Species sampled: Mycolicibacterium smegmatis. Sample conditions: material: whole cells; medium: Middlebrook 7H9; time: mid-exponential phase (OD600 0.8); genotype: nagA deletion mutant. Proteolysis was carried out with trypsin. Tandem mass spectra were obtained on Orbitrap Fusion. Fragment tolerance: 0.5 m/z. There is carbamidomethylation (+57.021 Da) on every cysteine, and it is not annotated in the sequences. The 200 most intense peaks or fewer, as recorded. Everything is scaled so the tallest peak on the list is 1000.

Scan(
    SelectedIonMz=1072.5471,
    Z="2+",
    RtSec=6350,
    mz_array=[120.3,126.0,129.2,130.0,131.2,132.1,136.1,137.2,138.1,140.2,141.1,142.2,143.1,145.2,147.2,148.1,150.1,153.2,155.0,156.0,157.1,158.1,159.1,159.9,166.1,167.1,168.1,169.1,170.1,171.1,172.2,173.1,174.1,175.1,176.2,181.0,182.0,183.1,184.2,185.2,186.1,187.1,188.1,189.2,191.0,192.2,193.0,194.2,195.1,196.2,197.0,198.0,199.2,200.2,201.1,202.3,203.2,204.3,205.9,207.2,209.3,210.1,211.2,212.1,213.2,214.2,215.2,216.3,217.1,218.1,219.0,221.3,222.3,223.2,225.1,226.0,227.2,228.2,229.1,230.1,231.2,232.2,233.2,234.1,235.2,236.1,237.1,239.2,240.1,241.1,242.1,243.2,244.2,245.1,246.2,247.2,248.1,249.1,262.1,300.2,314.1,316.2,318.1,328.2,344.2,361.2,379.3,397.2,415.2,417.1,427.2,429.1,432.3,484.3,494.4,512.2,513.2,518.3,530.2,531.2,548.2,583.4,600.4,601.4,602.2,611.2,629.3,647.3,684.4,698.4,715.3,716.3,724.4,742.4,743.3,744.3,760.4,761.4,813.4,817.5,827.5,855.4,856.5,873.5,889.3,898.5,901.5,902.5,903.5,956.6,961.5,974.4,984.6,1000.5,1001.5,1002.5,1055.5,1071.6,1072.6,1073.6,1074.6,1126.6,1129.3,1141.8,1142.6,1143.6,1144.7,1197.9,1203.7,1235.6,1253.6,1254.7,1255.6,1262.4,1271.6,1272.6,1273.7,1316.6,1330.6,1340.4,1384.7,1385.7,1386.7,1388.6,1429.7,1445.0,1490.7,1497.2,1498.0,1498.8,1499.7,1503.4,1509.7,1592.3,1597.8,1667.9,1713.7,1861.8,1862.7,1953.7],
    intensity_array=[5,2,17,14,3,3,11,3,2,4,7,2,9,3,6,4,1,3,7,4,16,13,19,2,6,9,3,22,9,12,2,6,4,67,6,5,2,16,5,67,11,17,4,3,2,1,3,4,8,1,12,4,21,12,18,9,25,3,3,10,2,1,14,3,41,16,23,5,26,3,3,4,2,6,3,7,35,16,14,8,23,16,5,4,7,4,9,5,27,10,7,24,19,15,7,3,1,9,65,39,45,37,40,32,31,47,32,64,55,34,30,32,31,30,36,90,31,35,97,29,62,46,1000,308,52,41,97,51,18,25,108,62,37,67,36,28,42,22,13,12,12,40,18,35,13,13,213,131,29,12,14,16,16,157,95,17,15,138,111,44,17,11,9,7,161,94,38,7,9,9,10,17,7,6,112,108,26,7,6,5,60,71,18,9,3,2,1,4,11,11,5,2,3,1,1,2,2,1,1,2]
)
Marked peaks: 175.1 [y1] | 203.2 [a2] | 213.2 [b2-18] | 231.2 [b2] | 262.1 [y2] | 314.1 [b3-18] | 344.2 [y3-17] | 361.2 [y3] | 432.3 [y4] | 530.2 [b5-18] | 548.2 [b5] | 583.4 [y6-17] | 600.4 [y6] | 601.4 [y6 13C] | 629.3 [b6-18] | 647.3 [b6] | 698.4 [y7-17] | 715.3 [y7] | 716.3 [y7 13C] | 742.4 [b7-18] | 760.4 [b7] | 761.4 [b7 13C] | 855.4 [b8-18] | 856.5 [b8-18 13C] | 873.5 [b8] | 901.5 [y8] | 902.5 [y8 13C] | 1000.5 [y9] | 1001.5 [y9 13C] | 1142.6 [y11] | 1143.6 [y11 13C] | 1271.6 [y12] | 1272.6 [y12 13C] | 1384.7 [y13]
Candidates, best first:
- ETTTDVLLEAAVWDPAAVSR [99%]
Molecular formula: C94H150N24O33 | Calculated monoisotopic mass: 2143.0797 Da | Error: -0.0 ppm | Bonds covered: 14 of 19 | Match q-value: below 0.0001 | Protein match: Phenylalanine--tRNA ligase beta subunit (pheT, I7G3K9) | Species: Mycolicibacterium smegmatis | Observed mass: 2143.080 Da